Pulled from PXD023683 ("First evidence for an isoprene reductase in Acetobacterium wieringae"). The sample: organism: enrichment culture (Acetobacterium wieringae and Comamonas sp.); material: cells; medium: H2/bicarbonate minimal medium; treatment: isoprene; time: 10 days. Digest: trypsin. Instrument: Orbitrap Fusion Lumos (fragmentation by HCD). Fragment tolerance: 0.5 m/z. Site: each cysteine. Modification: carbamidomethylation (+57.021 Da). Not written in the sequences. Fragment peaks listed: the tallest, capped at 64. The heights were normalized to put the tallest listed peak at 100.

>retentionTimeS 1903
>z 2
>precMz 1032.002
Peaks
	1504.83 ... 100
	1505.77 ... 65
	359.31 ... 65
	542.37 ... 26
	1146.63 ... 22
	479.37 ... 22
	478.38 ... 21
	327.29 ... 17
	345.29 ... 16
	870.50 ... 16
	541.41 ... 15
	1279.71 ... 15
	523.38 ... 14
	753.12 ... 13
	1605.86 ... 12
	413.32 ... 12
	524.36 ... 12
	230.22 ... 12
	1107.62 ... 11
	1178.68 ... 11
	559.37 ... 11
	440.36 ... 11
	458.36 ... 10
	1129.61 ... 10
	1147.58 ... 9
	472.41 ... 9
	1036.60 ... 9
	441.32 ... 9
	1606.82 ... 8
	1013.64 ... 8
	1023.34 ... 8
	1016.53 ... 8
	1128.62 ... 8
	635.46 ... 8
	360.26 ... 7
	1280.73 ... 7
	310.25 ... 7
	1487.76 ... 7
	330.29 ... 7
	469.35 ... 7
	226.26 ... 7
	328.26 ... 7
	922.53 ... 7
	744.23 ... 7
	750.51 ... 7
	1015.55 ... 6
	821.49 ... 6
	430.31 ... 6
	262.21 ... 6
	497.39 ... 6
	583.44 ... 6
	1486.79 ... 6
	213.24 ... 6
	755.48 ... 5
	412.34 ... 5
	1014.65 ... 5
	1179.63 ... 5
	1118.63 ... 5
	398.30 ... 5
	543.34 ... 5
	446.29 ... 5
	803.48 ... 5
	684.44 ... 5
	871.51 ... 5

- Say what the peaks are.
  262.21 is y2 | 359.31 is y3 | 472.41 is y4 | 635.46 is y5 | 750.51 is y6 | 821.49 is y7 | 922.53 is y8 | 1036.60 is y9 | 1107.62 is y10 | 1178.68 is y11 | 1279.71 is y12 | 1504.83 is y14 | 753.12 is y14++ | 1605.86 is y15 | 230.22 is b2 | 345.29 is b3 | 458.36 is b4 | 559.37 is b5 | 1486.79 is y14-H2O | 1487.76 is y14-NH3 | 213.24 is b2-NH3 | 327.29 is b3-H2O | 440.36 is b4-H2O | 541.41 is b5-H2O | 542.37 is b5-NH3 | 430.31 is a4 | 360.26 is y3 13C | 543.34 is b5-NH3 13C | 1179.63 is y11 13C | 1280.73 is y12 13C | 1505.77 is y14 13C | 1606.82 is y15 13C

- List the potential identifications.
  QTDLTPQTAANTADYIPDK
How sure: confident

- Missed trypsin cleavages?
  No missed sites.

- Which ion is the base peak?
  Identity of m/z 1504.83: y14 - the last 14 residues (PQTAANTADYIPDK), charge 1+.

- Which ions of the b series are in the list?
  b2, b3, b4 and b5.